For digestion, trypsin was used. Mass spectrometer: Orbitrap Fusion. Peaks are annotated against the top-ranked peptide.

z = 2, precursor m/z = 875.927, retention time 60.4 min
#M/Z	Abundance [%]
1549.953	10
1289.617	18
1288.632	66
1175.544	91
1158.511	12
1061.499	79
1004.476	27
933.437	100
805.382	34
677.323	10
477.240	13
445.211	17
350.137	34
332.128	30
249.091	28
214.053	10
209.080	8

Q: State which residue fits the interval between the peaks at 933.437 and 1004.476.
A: Between the peaks lies a gap of 71.039, matching alanine (A), for which the residue mass is 71.037.

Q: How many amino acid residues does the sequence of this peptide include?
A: A total of 19 residues.

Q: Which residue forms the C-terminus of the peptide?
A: Arginine [R].

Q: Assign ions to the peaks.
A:
| m/z | ion |
|---|---|
| 249.091 | b2 |
| 332.128 | b3-18 |
| 350.137 | b3 |
| 445.211 | b4-18 |
| 477.240 | y5 |
| 677.323 | y7 |
| 805.382 | y9 |
| 933.437 | y11 |
| 1004.476 | y12 |
| 1061.499 | y13 |
| 1158.511 | y14-17 |
| 1175.544 | y14 |
| 1288.632 | y15 |

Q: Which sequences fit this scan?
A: TM[Oxidation]TLLNGAGAGAAEGSASR [99%]

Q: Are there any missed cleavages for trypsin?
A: Missed cleavages: none.

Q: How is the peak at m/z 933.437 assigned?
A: m/z 933.437 = y11; the last 11 residues (GAGAAEGSASR), charge 1+.

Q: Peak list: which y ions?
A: y5, y7, y9, y11, y12, y13, y14 and y15.